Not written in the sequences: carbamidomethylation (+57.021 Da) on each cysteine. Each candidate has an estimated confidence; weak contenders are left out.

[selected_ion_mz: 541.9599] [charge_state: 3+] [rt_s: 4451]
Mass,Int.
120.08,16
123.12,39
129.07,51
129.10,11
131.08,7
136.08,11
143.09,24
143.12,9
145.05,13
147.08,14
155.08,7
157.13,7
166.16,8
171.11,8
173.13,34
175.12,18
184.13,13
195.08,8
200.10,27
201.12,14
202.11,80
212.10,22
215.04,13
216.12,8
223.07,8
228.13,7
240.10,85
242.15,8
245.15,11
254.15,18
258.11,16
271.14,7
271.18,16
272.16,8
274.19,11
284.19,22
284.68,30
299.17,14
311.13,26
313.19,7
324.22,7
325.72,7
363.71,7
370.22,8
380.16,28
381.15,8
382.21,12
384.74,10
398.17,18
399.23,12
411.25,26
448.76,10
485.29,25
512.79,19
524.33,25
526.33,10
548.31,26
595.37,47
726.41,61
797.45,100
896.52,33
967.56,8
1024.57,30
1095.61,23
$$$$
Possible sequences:
1. EQASIAGAVAMALHVR | confident
Modified residues: none
Elemental formula: C69H118N22O21S
Monoisotopic mass: 1622.8563 Da
Matched intensity: 61%
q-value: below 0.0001
Source protein: fructose-bisphosphate aldolase (Esi_0138_0072, D7FJY2)
Protein positions: 35-50
Stretches of unproven order: E1-Q2, A3-I5
Interpreted peaks: 175.12 [y1]; 274.19 [y2]; 411.25 [y3]; 524.33 [y4]; 595.37 [y5]; 726.41 [y6]; 363.71 [y6++]; 797.45 [y7]; 399.23 [y7++]; 896.52 [y8]; 448.76 [y8++]; 967.56 [y9]; 1024.57 [y10]; 512.79 [y10++]; 1095.61 [y11]; 548.31 [y11++]; 258.11 [b2]; 240.10 [b2-H2O]; 311.13 [b3-H2O]; 398.17 [b4-H2O]; 129.07 [int AG]; 143.12 [int AV-CO]; 171.11 [int AV]; 173.13 [int SI-CO]; 200.10 [int QA]; 201.12 [int SI]; 228.13 [int GAV]; 242.15 [int IAG]; 254.15 [int ASI-H2O]; 272.16 [int ASI]; 299.17 [int AGAV]; 313.19 [int IAGA]

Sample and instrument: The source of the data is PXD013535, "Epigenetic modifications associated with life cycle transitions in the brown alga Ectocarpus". Source organism: Ectocarpus siliculosus. Experimental condition: strain: Ec32; material: histones from isolated nuclei; extract: acid-extracted histones, SDS-PAGE gel band, protease digest. Proteins were digested with trypsin. How were the spectra acquired? On Q Exactive HF-X, using HCD.